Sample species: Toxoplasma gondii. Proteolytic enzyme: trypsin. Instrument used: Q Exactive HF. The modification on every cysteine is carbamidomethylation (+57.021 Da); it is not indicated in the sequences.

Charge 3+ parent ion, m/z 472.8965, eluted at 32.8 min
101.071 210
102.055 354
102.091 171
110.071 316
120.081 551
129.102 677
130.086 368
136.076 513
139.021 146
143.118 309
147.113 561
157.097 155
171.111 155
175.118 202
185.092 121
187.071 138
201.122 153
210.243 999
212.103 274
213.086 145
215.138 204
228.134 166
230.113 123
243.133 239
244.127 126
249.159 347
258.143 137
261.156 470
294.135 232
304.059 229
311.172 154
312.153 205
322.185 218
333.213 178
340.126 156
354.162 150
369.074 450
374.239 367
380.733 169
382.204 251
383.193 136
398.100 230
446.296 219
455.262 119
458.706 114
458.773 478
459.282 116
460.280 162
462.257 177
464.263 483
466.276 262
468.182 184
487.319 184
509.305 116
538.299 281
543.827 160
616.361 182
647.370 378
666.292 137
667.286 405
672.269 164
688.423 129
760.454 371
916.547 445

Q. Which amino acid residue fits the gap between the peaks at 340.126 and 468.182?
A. A gap of 128.056 fits glutamine (Q), residue mass 128.059.

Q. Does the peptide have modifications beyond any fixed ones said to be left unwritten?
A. None.

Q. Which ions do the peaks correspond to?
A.
y1+ +K	147.113
y2+ +N	261.156
y3+ +L	374.239
y4+ +I	487.319
y5+ +E	616.361
b3+ +SDH	340.126
b4+ +Q	468.182
b6+ +FG	672.269
y1-H2O+	129.102
y1-NH3+	130.086
y2-NH3+	244.127
immonium Q	101.071
immonium E	102.055
immonium H	110.071
immonium F	120.081

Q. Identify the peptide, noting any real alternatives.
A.
1. SDHQFGEEILNK	near certain

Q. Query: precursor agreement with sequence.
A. Taking 472.8966 as the calculated m/z, the error equals -0.3 ppm.